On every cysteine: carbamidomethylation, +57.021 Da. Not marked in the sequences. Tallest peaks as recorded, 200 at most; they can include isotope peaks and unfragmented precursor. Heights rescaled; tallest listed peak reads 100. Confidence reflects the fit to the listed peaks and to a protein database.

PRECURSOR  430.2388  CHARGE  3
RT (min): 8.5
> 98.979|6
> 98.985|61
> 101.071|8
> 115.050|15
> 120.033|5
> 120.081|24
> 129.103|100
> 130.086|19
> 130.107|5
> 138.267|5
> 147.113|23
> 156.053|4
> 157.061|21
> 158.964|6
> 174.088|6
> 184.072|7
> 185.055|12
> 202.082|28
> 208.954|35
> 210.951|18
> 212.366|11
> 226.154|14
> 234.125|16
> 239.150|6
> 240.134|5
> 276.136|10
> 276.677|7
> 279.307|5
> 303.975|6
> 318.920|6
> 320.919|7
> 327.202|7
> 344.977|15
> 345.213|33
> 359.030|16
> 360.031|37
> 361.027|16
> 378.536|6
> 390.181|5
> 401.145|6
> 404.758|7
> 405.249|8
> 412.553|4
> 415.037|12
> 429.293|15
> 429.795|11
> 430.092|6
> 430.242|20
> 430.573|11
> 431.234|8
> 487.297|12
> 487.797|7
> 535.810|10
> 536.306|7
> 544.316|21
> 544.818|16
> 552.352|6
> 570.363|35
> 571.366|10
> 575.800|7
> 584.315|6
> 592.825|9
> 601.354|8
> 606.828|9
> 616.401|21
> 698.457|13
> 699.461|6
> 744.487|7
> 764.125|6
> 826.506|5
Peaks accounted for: 147.113 y1 +K; 345.213 y3 +PT; 570.363 y5 +PK; 698.457 y6 +K; 487.297 y8 2+ +FQ; 544.316 y9 2+ +N; 202.082 b2 +SN; 129.103 y1-H2O; 130.086 y1-NH3; 327.202 y3-H2O; 552.352 y5-H2O; 276.677 y5-H2O 2+; 404.758 y7-H2O 2+; 405.249 y7-NH3 2+; 535.810 y9-NH3 2+; 592.825 y10-NH3 2+; 184.072 b2-H2O; 185.055 b2-NH3; 174.088 a2; 430.242 parent 3+; 101.071 imm. Q; 120.081 imm. F; 130.107 y1-H2O isotope; 430.573 parent 3+ isotope; 487.797 y8 2+ isotope; 544.818 y9 2+ isotope; 571.366 y5 isotope; 699.461 y6 isotope
Candidates: {"SNNFQKPKPTK": "99%"}
PTMs: none
Monoisotopic mass: 1287.6935 Da
Precursor mass error: +0.8 ppm

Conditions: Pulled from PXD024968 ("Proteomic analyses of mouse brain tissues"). Species: Mus musculus. Digestion: trypsin. Acquired on Q Exactive HF with HCD.